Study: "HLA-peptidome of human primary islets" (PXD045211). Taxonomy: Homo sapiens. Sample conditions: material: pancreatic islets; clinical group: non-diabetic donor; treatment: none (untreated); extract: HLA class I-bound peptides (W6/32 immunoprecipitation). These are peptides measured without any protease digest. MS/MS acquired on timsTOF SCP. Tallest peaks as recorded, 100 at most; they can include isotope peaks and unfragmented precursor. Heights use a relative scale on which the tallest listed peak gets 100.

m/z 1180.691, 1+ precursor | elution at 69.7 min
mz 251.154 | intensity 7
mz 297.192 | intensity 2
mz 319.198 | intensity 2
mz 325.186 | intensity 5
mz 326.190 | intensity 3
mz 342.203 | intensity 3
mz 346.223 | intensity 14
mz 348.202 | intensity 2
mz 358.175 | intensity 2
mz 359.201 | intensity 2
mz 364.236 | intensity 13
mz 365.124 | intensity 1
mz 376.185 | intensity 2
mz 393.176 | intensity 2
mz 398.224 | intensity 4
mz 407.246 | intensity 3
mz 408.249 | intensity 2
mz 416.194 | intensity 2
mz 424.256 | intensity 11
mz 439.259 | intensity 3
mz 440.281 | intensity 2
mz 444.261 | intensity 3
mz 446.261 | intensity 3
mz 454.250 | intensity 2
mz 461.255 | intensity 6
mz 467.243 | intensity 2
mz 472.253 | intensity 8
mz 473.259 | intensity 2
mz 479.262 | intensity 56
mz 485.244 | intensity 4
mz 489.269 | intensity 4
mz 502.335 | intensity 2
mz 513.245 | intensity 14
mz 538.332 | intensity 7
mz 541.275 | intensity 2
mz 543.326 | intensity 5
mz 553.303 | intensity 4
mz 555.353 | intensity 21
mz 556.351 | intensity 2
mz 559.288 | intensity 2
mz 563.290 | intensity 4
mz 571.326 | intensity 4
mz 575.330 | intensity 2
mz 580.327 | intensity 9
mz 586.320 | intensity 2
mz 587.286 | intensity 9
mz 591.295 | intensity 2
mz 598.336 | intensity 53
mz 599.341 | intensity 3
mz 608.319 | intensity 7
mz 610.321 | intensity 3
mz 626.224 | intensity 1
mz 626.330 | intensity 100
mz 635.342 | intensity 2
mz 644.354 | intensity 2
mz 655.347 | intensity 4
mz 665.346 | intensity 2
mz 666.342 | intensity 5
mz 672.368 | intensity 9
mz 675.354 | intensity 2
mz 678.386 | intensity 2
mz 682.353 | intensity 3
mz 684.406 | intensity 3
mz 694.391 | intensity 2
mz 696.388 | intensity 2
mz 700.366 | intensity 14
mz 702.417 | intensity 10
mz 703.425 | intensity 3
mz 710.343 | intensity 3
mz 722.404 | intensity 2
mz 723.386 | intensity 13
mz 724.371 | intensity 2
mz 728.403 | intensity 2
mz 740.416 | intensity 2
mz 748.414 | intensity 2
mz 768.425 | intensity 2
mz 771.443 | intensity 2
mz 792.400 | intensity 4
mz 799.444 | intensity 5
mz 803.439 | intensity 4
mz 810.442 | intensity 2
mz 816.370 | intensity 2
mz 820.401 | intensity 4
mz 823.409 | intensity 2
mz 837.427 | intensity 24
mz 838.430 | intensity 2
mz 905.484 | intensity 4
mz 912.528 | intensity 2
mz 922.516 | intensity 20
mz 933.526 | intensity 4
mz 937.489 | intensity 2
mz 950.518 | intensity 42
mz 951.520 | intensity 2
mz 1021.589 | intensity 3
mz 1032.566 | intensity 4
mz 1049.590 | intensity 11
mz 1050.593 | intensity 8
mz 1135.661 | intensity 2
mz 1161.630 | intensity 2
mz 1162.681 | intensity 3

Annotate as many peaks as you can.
{"555.353": "y_5", "702.417": "y_6", "251.154": "b_2", "364.236": "b_3", "479.262": "b_4", "626.330": "b_5", "723.386": "b_6", "837.427": "b_7", "950.518": "b_8", "1049.590": "b_9", "440.281": "y_4-H2O", "538.332": "y_5-NH3", "799.444": "y_7-H2O", "912.528": "y_8-H2O", "608.319": "b_5-H2O", "820.401": "b_7-NH3", "1032.566": "b_9-NH3", "598.336": "a_5", "922.516": "a_8", "1021.589": "a_9", "1162.681": "prec-H2O", "325.186": "int(PNI)", "342.203": "int(LLD)", "376.185": "int(LDF)", "424.256": "int(PNIV)", "472.253": "int(FPNI)", "489.269": "int(LLDF)", "473.259": "int(FPNI) 13C", "556.351": "y_5 13C", "599.341": "a_5 13C", "703.425": "y_6 13C", "838.430": "b_7 13C", "951.520": "b_8 13C", "1050.593": "b_9 13C"}

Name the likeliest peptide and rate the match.
1. HLLDFPNIVI 0.99

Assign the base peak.
The ion observed at m/z 626.330 is b_5. It represents the first 5 residues (HLLDF), charge 1+.

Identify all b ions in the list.
b2, b3, b4, b5, b6, b7, b8 and b9.